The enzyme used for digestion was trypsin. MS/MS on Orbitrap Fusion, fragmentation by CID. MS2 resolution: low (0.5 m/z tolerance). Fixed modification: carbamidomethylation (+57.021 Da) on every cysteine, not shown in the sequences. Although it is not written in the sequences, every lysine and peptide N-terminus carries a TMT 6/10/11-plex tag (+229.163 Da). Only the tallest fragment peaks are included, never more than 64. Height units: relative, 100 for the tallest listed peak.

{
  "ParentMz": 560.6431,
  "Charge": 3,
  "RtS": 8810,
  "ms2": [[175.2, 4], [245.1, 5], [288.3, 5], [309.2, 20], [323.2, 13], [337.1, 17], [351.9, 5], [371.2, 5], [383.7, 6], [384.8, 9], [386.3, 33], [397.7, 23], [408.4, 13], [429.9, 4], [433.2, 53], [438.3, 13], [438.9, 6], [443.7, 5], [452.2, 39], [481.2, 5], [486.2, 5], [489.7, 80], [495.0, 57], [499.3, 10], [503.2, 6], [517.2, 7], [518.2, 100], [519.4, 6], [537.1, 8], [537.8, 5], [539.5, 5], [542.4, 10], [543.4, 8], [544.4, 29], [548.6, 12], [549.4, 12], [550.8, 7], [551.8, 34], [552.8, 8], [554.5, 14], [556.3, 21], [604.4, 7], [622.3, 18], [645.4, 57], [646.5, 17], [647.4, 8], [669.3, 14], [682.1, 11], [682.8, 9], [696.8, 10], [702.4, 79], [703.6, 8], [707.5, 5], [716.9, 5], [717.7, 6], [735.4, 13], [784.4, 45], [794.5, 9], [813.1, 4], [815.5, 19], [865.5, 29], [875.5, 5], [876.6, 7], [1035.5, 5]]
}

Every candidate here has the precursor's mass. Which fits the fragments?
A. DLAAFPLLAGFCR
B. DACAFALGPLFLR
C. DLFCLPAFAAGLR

B, peptide DACAFALGPLFLR. The counts of b and y ions that match are 2 for A, 16 for B and 2 for C.

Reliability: near certain, 99%
Fragment assignments: 175.2 -> y1, 288.3 -> y2, 548.6 -> y4, 645.4 -> y5, 323.2 -> y5²⁺, 702.4 -> y6, 351.9 -> y6²⁺, 815.5 -> y7, 408.4 -> y7²⁺, 517.2 -> y9²⁺, 794.5 -> b5, 397.7 -> b5²⁺, 865.5 -> b6, 433.2 -> b6²⁺, 489.7 -> b7²⁺, 1035.5 -> b8, 518.2 -> b8²⁺, 696.8 -> b11²⁺, 646.5 -> y5 M+1, 703.6 -> y6 M+1